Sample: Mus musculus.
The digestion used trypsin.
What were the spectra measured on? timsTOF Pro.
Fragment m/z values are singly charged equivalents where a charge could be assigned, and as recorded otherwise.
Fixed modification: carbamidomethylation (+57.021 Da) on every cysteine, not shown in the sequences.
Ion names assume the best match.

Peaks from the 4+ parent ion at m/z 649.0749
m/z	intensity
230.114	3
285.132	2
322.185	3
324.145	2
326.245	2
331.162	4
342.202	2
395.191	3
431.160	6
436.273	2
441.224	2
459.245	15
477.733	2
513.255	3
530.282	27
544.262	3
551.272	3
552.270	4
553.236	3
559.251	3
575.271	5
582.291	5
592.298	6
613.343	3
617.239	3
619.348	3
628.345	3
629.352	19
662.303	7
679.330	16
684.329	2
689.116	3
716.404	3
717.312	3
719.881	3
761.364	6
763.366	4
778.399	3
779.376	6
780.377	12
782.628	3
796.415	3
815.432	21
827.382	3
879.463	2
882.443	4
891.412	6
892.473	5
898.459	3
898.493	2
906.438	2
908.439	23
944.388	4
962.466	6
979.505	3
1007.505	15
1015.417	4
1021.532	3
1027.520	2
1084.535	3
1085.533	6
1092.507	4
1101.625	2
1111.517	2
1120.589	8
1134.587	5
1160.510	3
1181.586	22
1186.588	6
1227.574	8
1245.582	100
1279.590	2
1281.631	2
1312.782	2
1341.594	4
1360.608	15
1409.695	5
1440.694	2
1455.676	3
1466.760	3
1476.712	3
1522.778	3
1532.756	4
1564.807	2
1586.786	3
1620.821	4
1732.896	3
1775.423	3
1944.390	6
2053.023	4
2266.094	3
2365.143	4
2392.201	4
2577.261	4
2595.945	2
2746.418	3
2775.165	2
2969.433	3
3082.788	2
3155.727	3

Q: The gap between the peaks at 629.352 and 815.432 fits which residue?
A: With a residue mass of 186.079, tryptophan (W) matches the gap of 186.080.

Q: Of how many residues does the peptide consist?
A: Residue count: 21.

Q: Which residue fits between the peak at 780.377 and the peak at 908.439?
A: Observed 128.062, residue mass 128.059, matched to glutamine (Q).

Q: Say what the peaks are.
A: 230.114 = b2, 285.132 = internal HF, 322.185 = y2, 324.145 = internal HW, 326.245 = internal VLL, 342.202 = internal LLD, 431.160 = internal PGEM(ox), 459.245 = y3, 513.255 = y4-NH3, 530.282 = y4, 551.272 = internal VQHW, 617.239 = internal PGEM(ox)W, 629.352 = y5, 780.377 = b6, 815.432 = y6, 891.412 = b7-NH3, 908.439 = b7, 962.466 = y7, 979.505 = a8, 1007.505 = b8, 1084.535 = y9-CH4SO, 1120.589 = b9, 1181.586 = y10-CH4SO, 1227.574 = y10-H2O, 1245.582 = y10, 1360.608 = y11, 1409.695 = y12-CH4SO, 1455.676 = y12-H2O, 1522.778 = y13-CH4SO, 1586.786 = y13

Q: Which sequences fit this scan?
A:
  TQVQHWQVLLDPGEM(ox)WVAHFR, probability 99%

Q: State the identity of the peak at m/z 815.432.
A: That's y6 at m/z 815.432, in other words the last 6 residues (WVAHFR), charge 1+.

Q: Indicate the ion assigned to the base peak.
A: m/z 1245.582 represents y10, namely the last 10 residues (PGEMWVAHFR), charge 1+.

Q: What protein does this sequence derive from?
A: Testis-expressed protein 19.1 (Tex19.1, Q99MV2), residues 232 to 252.

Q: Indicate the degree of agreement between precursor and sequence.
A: The error is +0.3 ppm relative to the theoretical m/z of 649.0747.